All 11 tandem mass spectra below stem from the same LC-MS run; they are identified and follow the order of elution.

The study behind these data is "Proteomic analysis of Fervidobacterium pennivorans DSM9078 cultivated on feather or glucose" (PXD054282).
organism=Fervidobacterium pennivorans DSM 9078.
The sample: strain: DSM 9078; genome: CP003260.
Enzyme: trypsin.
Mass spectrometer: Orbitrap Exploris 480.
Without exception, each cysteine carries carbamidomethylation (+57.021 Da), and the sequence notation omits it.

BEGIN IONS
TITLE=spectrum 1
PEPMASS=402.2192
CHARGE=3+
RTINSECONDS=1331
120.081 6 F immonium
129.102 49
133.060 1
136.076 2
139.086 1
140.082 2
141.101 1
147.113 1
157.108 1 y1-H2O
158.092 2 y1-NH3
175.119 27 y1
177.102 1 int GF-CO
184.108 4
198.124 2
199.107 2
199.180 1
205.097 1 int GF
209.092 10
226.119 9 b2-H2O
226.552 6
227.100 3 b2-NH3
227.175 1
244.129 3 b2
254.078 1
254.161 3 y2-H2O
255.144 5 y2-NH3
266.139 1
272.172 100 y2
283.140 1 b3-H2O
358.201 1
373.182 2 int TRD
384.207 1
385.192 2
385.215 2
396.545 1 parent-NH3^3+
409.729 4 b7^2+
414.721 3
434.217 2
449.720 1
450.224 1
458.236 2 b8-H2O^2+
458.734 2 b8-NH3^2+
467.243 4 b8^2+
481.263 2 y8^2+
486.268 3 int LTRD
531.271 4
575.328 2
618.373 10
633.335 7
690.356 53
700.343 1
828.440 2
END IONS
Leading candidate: DKGFLTRDPR
Confidence in the match: 0.90
Other contenders: none
Matched intensity: 51%
Neutral mass: 1203.636 Da

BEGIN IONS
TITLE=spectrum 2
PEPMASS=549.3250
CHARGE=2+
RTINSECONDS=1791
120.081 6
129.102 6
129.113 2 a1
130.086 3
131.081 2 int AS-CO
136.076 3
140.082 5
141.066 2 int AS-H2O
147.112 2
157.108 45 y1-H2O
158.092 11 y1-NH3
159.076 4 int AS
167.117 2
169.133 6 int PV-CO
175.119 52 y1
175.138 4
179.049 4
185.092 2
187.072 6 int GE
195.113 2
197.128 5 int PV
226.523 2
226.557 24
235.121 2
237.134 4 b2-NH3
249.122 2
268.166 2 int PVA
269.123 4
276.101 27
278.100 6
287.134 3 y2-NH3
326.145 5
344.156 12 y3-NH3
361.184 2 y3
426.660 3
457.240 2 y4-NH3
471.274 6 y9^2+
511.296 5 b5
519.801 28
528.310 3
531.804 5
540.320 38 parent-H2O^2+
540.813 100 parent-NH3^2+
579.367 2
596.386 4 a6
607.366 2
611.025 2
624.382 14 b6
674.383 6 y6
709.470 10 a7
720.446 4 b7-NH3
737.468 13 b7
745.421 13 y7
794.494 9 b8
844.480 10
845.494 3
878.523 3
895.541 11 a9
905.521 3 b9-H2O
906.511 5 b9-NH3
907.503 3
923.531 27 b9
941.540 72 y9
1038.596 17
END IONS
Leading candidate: RPVASLIGER
Confidence in the match: 0.99
Other contenders: none
Matched intensity: 72%
Neutral mass: 1096.635 Da

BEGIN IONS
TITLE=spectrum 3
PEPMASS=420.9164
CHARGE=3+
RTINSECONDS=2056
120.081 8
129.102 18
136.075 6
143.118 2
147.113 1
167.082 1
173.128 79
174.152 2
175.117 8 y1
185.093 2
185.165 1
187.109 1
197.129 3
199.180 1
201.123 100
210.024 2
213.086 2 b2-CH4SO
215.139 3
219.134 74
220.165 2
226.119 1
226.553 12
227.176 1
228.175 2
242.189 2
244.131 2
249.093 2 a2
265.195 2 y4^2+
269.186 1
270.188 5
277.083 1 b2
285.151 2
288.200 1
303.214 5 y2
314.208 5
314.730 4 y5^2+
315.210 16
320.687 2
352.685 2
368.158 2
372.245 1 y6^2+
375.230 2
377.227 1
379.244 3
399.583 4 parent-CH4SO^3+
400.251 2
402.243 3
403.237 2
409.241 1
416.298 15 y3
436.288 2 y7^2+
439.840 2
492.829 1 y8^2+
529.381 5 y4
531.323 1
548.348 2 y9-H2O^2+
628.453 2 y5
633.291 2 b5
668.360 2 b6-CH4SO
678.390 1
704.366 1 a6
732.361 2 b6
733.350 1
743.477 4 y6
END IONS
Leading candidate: M(ox)ELKDVILKR
Confidence in the match: 0.90
Other contenders: none
Matched intensity: 15%
Neutral mass: 1259.727 Da

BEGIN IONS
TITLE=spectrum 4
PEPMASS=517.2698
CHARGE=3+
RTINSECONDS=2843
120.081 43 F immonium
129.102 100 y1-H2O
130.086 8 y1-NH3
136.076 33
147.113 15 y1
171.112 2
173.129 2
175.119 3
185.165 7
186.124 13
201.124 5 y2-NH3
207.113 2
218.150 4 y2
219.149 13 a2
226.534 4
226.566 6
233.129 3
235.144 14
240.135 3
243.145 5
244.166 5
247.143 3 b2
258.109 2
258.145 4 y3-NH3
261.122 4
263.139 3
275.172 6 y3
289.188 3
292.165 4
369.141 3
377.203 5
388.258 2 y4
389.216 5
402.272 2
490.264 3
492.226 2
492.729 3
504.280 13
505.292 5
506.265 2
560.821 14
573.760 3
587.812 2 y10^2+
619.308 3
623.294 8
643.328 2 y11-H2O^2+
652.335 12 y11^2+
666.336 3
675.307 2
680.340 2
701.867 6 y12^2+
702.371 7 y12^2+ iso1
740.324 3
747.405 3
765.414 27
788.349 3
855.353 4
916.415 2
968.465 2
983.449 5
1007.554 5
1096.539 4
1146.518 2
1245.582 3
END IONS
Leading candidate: FVERFPEEQIGAK
Confidence in the match: 0.99
Other contenders: none
Matched intensity: 47%
Neutral mass: 1548.788 Da

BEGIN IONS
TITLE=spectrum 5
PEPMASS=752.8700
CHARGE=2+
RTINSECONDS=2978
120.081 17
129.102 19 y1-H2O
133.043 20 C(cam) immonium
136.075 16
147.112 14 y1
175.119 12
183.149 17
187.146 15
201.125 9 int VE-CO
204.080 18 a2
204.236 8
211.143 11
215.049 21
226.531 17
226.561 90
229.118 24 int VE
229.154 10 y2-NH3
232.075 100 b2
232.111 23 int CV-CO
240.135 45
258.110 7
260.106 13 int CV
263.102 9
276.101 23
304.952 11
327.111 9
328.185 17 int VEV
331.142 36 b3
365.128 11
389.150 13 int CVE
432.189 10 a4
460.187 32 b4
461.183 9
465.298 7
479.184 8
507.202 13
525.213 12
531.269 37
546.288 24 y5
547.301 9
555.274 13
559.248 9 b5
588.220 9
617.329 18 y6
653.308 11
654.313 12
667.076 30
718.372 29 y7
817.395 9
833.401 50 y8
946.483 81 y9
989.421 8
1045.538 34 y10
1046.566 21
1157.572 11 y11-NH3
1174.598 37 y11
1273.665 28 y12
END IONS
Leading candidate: ACVEVLDTAGNEVK
Confidence in the match: 0.99
Other contenders: none
Matched intensity: 55%
Neutral mass: 1503.725 Da

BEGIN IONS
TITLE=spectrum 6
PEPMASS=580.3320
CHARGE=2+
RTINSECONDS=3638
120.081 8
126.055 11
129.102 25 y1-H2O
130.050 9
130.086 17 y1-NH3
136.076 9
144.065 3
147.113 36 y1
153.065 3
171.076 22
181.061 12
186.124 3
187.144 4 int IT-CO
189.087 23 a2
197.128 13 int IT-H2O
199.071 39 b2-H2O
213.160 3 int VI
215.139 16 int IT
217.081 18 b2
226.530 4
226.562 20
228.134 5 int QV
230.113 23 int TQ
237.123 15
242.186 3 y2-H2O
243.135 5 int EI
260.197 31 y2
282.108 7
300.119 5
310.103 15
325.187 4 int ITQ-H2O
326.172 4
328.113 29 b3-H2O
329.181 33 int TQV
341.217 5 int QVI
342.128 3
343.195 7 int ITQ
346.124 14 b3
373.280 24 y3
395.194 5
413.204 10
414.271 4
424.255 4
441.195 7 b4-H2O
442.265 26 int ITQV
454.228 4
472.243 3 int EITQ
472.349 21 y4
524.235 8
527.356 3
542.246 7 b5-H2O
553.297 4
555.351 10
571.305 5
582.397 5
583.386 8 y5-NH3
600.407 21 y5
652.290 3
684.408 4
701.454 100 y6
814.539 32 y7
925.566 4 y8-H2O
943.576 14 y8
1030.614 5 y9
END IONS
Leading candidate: ESEITQVILK
Confidence in the match: 0.99
Other contenders: none
Matched intensity: 74%
Neutral mass: 1158.649 Da

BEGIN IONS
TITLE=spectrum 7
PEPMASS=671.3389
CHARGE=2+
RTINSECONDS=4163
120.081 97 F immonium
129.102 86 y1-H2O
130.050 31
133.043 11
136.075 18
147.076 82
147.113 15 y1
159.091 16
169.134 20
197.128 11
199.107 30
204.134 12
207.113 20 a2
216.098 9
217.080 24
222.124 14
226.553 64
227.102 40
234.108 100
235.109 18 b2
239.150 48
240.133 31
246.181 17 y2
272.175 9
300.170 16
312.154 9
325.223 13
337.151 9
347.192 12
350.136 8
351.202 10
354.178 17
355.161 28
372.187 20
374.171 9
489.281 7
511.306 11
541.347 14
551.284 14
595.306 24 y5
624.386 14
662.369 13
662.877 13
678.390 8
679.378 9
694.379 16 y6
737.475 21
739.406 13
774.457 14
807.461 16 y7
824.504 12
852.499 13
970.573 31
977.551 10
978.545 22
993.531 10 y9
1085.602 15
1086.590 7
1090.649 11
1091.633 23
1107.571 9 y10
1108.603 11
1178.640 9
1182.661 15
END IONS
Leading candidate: FSNGELVSFDVK
Confidence in the match: 0.99
Other contenders: none
Matched intensity: 24%
Neutral mass: 1340.663 Da

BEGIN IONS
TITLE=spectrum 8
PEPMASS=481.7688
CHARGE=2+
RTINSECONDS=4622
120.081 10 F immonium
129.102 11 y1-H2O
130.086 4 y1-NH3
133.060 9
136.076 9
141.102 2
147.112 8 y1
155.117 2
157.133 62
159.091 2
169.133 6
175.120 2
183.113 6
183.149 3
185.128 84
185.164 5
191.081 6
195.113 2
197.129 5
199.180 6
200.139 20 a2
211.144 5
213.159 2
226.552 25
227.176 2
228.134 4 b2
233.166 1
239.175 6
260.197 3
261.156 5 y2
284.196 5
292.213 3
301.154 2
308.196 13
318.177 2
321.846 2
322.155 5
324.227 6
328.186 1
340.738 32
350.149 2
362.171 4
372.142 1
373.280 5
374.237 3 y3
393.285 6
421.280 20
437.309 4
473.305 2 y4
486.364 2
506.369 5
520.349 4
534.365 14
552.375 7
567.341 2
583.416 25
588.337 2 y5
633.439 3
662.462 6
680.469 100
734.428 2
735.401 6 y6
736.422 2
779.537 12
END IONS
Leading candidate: NLFDVLNK
Confidence in the match: 0.90
Other contenders: none
Matched intensity: 12%
Neutral mass: 961.523 Da

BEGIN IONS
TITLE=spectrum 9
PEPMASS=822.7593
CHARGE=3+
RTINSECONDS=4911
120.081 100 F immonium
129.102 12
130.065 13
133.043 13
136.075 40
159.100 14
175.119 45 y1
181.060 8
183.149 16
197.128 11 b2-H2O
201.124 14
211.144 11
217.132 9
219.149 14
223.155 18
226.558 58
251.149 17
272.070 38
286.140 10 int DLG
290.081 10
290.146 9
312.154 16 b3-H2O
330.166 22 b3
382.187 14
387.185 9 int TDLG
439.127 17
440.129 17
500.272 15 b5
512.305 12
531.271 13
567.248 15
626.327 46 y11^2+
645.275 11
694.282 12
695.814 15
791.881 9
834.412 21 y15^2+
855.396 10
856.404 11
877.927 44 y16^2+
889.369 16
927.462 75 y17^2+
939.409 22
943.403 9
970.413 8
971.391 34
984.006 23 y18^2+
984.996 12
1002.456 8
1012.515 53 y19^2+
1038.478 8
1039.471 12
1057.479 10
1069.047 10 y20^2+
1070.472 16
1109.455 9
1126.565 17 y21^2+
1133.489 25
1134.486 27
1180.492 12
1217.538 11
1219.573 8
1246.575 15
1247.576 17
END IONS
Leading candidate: LTDLGIVSGFPDGTFRGNETLTR
Confidence in the match: 0.90
Other contenders: none
Matched intensity: 41%
Neutral mass: 2465.256 Da

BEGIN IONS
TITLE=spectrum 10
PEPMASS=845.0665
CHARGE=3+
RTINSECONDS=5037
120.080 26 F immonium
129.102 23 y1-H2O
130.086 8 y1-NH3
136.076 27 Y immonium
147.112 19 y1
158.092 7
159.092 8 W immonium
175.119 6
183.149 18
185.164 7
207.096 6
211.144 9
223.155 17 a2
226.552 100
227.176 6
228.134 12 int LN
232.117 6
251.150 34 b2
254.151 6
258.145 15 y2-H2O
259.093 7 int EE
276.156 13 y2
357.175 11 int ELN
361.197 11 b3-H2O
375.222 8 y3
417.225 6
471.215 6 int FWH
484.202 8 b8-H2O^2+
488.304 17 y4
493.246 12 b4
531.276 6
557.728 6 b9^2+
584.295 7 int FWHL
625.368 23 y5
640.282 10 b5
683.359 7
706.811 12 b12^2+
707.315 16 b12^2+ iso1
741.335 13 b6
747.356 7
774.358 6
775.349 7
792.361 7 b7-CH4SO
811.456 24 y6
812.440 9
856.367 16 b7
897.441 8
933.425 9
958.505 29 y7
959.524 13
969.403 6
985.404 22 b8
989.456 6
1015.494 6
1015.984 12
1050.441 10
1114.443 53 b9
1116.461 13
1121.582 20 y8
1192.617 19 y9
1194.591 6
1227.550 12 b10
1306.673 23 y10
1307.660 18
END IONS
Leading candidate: HLQNM(ox)TDEELNAYFWHLVEK
Confidence in the match: 0.99
Other contenders: none
Matched intensity: 64%
Neutral mass: 2532.178 Da

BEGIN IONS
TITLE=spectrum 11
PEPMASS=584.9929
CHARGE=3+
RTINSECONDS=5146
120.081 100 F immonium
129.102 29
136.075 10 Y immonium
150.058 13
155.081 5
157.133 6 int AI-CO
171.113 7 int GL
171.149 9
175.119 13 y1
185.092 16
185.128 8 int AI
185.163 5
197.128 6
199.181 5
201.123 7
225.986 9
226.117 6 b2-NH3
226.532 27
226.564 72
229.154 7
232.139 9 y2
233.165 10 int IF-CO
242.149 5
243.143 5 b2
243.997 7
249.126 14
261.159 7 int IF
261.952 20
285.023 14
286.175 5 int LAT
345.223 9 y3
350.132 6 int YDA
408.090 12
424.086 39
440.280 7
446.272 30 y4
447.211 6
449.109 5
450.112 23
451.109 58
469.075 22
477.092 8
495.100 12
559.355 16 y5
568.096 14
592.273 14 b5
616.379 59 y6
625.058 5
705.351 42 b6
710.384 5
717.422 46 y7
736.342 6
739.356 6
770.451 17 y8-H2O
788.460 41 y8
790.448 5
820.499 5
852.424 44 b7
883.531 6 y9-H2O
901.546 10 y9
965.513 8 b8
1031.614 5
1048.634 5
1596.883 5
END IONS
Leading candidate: NKYDAIFLATGLTLGR
Confidence in the match: 0.99
Other contenders: none
Matched intensity: 50%
Neutral mass: 1751.957 Da